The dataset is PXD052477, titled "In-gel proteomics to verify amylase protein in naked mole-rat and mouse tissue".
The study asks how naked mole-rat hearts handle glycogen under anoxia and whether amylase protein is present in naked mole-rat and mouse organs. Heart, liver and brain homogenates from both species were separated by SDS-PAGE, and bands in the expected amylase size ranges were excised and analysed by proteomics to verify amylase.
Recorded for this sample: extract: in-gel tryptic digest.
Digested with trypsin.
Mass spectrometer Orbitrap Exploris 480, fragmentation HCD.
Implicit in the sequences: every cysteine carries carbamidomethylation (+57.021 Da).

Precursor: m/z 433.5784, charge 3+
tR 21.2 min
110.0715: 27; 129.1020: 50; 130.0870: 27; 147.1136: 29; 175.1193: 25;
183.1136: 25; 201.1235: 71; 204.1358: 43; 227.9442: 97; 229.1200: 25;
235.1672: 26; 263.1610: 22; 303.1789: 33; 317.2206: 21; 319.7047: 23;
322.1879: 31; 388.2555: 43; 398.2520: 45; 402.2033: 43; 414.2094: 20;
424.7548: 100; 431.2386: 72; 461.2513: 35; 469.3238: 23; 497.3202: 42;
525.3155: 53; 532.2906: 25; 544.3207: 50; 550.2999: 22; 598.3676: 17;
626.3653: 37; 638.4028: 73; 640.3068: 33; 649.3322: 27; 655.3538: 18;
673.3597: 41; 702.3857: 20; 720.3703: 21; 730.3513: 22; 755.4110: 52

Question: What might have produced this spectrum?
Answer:
1. LRQVEELQQR (confidence 0.99)

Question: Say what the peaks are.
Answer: y1 at 175.12, y2 at 303.18, b3 at 398.25, y3-NH3 at 414.21, y3 at 431.24, a4 at 469.32, b4 at 497.32, y4 at 544.32, a5 at 598.37, b5 at 626.37, y5-H2O at 655.35, y5 at 673.36, b6 at 755.41
Likely interfering peptide: EVLHAIGK (2+), giving y1 at 147.11, y2 at 204.14, b2 at 229.12, y3 at 317.22, y4 at 388.26, y5 at 525.32, b5 at 550.30, y6 at 638.40